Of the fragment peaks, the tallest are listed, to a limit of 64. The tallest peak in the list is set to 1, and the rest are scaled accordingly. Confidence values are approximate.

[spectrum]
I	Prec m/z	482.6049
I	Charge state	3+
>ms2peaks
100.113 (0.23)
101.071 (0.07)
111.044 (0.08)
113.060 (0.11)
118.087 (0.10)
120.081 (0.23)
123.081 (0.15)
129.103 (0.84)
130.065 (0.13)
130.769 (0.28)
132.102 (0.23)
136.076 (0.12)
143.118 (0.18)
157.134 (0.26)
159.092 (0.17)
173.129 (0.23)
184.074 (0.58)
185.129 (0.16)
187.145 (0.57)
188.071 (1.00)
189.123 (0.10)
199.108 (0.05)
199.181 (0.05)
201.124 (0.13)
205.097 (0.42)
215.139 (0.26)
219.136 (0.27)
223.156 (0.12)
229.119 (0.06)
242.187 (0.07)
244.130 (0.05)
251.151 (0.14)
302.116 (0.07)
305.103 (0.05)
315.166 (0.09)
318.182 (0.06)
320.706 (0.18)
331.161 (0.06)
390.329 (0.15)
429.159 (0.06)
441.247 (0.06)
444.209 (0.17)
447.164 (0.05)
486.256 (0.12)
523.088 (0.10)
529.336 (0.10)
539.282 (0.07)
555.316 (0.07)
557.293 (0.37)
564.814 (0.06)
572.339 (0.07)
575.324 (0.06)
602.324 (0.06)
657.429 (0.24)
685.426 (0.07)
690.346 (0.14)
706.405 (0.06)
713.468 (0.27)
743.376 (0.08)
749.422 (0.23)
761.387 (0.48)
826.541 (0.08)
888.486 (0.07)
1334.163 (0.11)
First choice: KSKDLLADKELW (very high)
Formula: C66H108N16O20; Precursor error: +0.2 ppm; Intensity explained: 18%; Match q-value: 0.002; Protein's organism: Homo sapiens; Neutral mass: 1444.793 Da
Ion assignments: imm(W) (159.09), b2-NH3 (199.11), y1 (205.10), y2 (318.18), b4-H2O (441.25), b5-NH3 (555.32), b10^2 (564.81), b5 (572.34), y4 (575.32), a6 (657.43), b6 (685.43), y5 (690.35), y6-H2O (743.38), y6 (761.39)

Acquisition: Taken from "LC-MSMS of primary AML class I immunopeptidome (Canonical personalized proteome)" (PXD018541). Sample from Homo sapiens. Recorded for this sample: material: leukemic blasts; clinical group: acute myeloid leukemia; extract: MHC class I peptides. A protease was not used on the sample before the peptides were measured. Instrument of acquisition: Q Exactive HF.